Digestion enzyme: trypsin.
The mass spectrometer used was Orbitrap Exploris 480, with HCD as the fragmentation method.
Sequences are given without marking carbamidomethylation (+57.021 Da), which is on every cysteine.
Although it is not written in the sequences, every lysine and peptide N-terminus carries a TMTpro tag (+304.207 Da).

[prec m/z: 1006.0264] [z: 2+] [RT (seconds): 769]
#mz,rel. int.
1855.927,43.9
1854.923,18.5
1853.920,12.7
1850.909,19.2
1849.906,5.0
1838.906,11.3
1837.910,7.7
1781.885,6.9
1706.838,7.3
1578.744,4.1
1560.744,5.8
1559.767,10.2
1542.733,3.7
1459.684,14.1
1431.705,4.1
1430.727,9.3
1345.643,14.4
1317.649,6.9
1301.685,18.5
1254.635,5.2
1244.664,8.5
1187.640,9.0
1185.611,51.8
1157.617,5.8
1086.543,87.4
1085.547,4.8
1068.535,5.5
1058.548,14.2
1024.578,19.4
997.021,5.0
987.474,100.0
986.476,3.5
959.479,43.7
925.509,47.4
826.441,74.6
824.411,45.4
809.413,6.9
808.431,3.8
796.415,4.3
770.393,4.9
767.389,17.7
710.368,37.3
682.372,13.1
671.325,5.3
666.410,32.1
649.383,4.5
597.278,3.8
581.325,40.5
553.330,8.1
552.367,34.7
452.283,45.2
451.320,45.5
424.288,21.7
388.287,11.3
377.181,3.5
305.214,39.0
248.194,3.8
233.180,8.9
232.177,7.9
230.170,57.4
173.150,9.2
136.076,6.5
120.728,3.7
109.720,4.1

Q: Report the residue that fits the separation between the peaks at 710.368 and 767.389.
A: The spacing of 57.021 matches glycine (G), whose residue mass is 57.021.

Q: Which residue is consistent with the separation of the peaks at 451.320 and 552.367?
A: The gap amounts to 101.047; the matching residue is threonine (T) at residue mass 101.048.

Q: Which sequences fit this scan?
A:
  FEEGGYVVCNTK (prob. 99%)

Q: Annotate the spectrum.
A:
- 136.076: imm. Y
- 305.214: whole tag
- 377.181: internal GGYV
- 424.288: a1
- 451.320: y1
- 452.283: b1
- 552.367: y2
- 553.330: a2
- 581.325: b2
- 649.383: y3-NH3
- 666.410: y3
- 682.372: a3
- 710.368: b3
- 767.389: b4
- 796.415: a5
- 808.431: y4-H2O
- 809.413: y4-NH3
- 824.411: b5
- 826.441: y4
- 925.509: y5
- 959.479: a6
- 987.474: b6
- 997.021: precursor-H2O 2+
- 1024.578: y6
- 1058.548: a7
- 1068.535: b7-H2O
- 1086.543: b7
- 1157.617: a8
- 1185.611: b8
- 1187.640: y7
- 1244.664: y8
- 1301.685: y9
- 1317.649: a9
- 1345.643: b9
- 1430.727: y10
- 1459.684: b10
- 1542.733: b11-H2O
- 1559.767: y11
- 1560.744: b11

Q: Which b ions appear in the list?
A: b1, b2, b3, b4, b5, b6, b7, b8, b9, b10 and b11.

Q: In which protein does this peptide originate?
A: Galectin-9 (Lgals9, O08573), residues 65 to 76.